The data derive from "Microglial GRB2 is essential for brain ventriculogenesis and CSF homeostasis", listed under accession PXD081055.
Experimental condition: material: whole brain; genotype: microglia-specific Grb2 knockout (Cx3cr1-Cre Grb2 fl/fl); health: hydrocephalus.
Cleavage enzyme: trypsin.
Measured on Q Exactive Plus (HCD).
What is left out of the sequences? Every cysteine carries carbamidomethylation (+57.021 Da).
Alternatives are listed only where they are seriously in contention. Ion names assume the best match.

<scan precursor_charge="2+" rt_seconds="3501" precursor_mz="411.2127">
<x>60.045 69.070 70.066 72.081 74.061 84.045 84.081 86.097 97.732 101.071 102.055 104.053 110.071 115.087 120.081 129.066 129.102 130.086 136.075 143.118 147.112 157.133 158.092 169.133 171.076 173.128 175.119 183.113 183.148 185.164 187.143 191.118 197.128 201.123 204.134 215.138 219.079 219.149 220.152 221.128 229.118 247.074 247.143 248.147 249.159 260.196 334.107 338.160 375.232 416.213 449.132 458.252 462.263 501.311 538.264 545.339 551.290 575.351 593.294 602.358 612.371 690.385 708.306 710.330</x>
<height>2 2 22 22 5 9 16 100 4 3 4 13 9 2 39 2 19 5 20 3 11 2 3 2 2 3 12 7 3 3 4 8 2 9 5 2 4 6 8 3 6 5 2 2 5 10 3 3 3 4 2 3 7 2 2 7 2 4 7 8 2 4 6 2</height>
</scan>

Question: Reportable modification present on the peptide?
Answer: No, nothing to report.

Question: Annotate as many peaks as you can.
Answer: 175.119: y1 | 375.232: y3 | 462.263: y4 | 575.351: y5 | 690.385: y6 | 247.074: b2 | 158.092: y1-NH3 | 219.079: a2 | 60.045: immonium S | 86.097: immonium L/I | 104.053: immonium M

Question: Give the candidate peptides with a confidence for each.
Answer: MDISSLR (0.95)

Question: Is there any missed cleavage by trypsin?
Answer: It has none.

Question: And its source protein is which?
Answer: SH3 and PX domain-containing protein 2A (Sh3pxd2a, O89032), residues 770 to 776.